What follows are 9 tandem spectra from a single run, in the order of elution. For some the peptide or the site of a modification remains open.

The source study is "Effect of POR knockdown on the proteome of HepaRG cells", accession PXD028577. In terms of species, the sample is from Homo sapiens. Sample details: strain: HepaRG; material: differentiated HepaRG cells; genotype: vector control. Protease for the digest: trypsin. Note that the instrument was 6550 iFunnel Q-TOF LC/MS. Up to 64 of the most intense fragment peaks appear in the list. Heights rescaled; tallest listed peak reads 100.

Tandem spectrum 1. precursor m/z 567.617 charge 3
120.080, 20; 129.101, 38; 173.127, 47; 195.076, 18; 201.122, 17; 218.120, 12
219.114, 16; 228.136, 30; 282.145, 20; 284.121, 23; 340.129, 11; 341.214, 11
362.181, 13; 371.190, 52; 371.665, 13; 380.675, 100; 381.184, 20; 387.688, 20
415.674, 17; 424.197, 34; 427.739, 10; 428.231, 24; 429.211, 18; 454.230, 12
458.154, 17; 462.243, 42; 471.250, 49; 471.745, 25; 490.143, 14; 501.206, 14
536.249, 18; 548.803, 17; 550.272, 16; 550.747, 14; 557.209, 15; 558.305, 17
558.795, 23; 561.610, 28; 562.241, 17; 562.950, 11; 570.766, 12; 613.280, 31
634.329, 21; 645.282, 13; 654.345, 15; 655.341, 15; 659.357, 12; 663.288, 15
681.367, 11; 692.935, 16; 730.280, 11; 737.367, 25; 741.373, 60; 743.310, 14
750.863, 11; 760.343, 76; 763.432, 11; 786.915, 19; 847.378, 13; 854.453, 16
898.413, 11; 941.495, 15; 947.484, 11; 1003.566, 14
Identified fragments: y5 562.241; y6 663.288; y7 760.343; y7²⁺ 380.675; y8 847.378; y8²⁺ 424.197; y14²⁺ 750.863; b2 201.122; b7 741.373; b7²⁺ 371.190; b8 854.453; b8²⁺ 427.739; b9 941.495; b9²⁺ 471.250; y1-H2O 129.101; y4-H2O 429.211; y6-H2O 645.282; y7-NH3 743.310; y7-H2O²⁺ 371.665; y8-NH3²⁺ 415.674; y10-H2O²⁺ 536.249; b7-H2O²⁺ 362.181; b9-H2O²⁺ 462.243; a2 173.127; p-H2O³⁺ 561.610; int PGE 284.121; int PGEELS 613.280
Putative peptide: SLKPGEELSPTDENGK, probability 0.90
Molecular formula: C71H117N19O29 | Theoretical neutral mass: 1699.8265 Da | Matched intensity: 57% | Cleavages seen: 6 of 15 | Protein: Aldo-keto reductase family 1 member C3 (AKR1C3, P42330) | Protein positions: 121-136

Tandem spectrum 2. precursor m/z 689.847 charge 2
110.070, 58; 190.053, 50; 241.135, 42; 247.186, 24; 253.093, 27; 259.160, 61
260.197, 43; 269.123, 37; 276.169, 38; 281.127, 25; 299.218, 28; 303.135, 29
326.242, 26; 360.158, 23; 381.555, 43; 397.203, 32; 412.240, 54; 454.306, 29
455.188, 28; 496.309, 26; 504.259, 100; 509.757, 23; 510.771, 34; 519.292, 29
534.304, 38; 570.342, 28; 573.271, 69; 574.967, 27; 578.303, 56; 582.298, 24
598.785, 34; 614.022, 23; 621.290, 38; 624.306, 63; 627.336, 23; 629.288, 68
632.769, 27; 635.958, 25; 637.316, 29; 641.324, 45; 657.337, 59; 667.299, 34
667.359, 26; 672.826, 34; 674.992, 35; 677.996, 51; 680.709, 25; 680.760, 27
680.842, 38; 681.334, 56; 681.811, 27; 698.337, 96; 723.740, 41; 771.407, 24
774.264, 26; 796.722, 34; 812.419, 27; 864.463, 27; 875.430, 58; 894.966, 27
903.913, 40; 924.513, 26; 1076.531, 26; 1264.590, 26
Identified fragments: y2 276.169; y4 504.259; y5 641.324; y6 698.337; y8 924.513; b4 455.188; b8 875.430; y7-H2O²⁺ 397.203; y11-NH3 1264.590; p-H2O²⁺ 680.842; p-NH3²⁺ 681.334; Imm-H 110.070
Putative peptide: PQNDLLGHPMTR, probability 0.50

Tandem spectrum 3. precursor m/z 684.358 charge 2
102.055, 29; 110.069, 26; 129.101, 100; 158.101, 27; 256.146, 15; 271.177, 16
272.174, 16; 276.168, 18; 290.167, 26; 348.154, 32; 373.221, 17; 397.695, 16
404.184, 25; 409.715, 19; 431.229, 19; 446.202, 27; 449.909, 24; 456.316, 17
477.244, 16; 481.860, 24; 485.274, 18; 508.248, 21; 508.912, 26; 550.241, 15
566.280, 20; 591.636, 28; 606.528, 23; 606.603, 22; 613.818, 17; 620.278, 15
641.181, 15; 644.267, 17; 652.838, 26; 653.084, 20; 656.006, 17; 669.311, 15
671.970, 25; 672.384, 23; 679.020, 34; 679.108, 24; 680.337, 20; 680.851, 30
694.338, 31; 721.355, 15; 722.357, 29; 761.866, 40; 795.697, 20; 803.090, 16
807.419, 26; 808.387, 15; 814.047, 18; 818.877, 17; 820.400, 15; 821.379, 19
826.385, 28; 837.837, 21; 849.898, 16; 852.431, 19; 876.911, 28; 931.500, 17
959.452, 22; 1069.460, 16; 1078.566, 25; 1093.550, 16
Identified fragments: y2 272.174; y6 694.338; y7 807.419; b2 276.168; y5-NH3 620.278
Putative peptide: KFDGILGMAYPR, probability 0.65

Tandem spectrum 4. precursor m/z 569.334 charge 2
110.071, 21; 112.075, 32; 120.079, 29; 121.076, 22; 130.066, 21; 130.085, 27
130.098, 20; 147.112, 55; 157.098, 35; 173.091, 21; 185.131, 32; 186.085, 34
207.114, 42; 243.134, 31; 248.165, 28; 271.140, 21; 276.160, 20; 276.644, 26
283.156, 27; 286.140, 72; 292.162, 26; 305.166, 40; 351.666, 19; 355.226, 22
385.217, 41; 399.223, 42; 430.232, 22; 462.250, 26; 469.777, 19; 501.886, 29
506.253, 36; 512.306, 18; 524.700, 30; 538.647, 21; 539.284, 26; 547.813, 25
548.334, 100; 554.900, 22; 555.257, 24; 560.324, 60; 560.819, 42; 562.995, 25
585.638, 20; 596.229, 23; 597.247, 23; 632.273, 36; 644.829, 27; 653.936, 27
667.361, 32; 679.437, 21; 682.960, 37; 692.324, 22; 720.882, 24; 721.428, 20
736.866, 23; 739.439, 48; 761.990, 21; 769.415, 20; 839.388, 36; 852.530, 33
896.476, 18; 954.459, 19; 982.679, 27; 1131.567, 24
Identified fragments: y1 147.112; y2 248.165; y3 385.217; y6 739.439; y7 852.530; b1 157.098; b2 286.140; b3 399.223; b4 512.306; y1-NH3 130.085; y5-NH3²⁺ 305.166; y6-H2O 721.428; p-H2O²⁺ 560.324; p-NH3²⁺ 560.819; Imm-H 110.071
Putative peptide: [Carbamyl]-LEILQIHTK, probability 0.90
Molecular formula: C51H88N14O15 | Theoretical neutral mass: 1136.6554 Da | Matched intensity: 30% | Cleavages seen: 7 of 8 | Protein: Transitional endoplasmic reticulum ATPase (VCP, P55072) | Protein positions: 378-386

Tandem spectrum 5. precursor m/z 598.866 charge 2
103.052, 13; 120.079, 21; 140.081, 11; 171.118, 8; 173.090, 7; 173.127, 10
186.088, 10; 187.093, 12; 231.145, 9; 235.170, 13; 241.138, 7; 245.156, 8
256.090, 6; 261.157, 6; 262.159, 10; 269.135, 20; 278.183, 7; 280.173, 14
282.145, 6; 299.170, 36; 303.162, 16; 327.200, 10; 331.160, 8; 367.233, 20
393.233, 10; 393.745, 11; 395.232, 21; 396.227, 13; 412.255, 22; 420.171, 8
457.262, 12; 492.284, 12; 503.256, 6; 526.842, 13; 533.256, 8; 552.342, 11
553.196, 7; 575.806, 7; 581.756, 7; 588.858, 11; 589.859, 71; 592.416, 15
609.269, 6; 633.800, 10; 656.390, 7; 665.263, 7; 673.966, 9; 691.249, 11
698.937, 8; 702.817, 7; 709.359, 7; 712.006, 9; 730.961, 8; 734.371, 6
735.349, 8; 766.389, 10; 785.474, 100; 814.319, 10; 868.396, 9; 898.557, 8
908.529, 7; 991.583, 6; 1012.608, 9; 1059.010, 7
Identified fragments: no ion series assigned
Putative peptide: no reliable match

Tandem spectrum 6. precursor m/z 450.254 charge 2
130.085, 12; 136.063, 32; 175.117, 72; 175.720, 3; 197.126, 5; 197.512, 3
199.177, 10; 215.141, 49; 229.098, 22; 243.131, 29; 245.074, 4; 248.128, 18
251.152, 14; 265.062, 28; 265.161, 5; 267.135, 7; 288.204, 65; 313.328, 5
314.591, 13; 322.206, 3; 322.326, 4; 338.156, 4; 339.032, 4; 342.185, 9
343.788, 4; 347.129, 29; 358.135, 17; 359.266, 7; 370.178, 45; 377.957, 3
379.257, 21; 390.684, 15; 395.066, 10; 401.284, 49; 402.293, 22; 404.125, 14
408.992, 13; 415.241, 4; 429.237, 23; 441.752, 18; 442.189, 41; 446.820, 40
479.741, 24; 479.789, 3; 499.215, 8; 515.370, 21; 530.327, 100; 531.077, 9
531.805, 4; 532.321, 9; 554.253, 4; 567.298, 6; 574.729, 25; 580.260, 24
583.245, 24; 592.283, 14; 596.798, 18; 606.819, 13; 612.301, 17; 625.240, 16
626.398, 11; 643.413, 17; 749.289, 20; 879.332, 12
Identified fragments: y1 175.117; y2 288.204; y3 401.284; y4 530.327; y5 643.413; y5²⁺ 322.206; b3 370.178; b4 499.215; b5 612.301; y5-NH3 626.398; a2 229.098; a3 342.185
Putative peptide: C[Pyro-carbamidomethyl]LLEILR, probability 0.60

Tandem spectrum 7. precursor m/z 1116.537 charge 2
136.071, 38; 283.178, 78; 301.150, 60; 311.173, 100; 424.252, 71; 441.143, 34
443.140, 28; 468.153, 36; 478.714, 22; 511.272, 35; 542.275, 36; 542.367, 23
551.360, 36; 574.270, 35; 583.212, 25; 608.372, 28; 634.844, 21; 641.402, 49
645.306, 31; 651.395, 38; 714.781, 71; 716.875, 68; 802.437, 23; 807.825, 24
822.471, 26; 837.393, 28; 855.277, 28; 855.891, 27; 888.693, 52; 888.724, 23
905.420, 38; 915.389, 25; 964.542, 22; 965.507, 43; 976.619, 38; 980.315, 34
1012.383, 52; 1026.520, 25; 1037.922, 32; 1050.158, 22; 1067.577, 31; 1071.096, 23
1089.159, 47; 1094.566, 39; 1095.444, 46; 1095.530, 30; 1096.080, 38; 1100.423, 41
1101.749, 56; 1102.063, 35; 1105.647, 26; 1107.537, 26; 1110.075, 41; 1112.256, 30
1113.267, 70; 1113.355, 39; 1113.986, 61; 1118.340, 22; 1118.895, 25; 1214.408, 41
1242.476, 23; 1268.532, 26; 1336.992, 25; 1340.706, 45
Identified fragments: y4 574.270; y5 645.306; y10 1268.532; b3 311.173; b4 424.252; b9 964.542; a3 283.178; p-H2O²⁺ 1107.537
Putative peptide: [Carbamyl]-GPLLVQDVVFTDEMAHFDR, probability 0.35

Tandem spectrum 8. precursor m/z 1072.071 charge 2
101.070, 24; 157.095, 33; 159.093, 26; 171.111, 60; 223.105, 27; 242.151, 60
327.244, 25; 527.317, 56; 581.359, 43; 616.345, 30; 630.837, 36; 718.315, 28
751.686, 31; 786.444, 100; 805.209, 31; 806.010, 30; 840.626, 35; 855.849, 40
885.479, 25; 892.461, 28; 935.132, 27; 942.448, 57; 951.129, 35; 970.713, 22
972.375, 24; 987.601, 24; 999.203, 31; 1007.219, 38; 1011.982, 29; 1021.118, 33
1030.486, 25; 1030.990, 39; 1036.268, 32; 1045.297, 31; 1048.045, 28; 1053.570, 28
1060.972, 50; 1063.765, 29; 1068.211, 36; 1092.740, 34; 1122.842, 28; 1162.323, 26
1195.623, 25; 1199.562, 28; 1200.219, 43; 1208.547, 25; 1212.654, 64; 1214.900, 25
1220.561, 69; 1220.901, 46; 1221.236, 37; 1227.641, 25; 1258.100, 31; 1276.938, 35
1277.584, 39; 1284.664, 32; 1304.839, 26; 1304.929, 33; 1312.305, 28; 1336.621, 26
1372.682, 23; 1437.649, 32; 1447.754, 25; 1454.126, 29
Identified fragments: y7 786.444; y11 1212.654; b1 157.095; b5 616.345; y11-NH3 1195.623; y16-H2O²⁺ 885.479; Imm-Q 101.070
Putative peptide: [Carbamyl]-IAQFLSDIPETVPLSTVNR, probability 0.40

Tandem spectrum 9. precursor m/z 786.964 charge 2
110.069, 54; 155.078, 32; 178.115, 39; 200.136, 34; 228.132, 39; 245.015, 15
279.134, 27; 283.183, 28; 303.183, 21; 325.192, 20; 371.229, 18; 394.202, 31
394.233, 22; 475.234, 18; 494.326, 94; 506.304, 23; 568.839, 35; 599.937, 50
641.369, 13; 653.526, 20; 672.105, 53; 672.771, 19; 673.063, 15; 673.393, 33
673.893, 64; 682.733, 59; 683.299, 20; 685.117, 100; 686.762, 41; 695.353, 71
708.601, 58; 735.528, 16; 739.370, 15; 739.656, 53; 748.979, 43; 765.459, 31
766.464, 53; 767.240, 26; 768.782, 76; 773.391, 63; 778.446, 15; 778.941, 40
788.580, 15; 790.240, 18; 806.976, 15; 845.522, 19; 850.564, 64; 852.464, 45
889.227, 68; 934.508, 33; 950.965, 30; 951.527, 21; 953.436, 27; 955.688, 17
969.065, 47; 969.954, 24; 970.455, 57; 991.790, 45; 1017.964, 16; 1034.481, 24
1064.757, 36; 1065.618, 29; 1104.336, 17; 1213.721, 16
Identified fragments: no ion series assigned
Putative peptide: unidentified